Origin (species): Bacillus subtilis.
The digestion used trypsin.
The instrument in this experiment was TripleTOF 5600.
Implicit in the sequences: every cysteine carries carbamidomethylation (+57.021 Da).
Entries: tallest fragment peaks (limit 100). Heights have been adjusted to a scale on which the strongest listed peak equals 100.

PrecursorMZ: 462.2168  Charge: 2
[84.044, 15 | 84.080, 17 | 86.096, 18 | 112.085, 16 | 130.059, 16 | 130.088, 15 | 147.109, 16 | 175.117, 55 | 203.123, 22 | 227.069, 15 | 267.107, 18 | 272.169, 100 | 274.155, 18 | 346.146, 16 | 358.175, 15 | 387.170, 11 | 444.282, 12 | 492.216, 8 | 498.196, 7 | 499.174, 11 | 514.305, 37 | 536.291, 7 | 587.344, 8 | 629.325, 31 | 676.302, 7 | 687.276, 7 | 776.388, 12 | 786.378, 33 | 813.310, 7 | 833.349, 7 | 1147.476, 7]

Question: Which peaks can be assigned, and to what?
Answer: 272.169 = y2, 175.117 = y1, 629.325 = y5, 86.096 = imm L/I, 112.085 = imm R-NH3, 84.044 = imm E-H2O, 776.388 = y6

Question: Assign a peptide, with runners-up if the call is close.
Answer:
* M[+15.9949]FDIEPR, probability 0.99

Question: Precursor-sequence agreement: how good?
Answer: Compared with the calculated m/z (462.2182), the error amounts to -3.0 ppm.

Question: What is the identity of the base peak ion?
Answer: The ion y2 gives the peak at m/z 272.169; it corresponds to the last 2 residues (PR), charge 1+.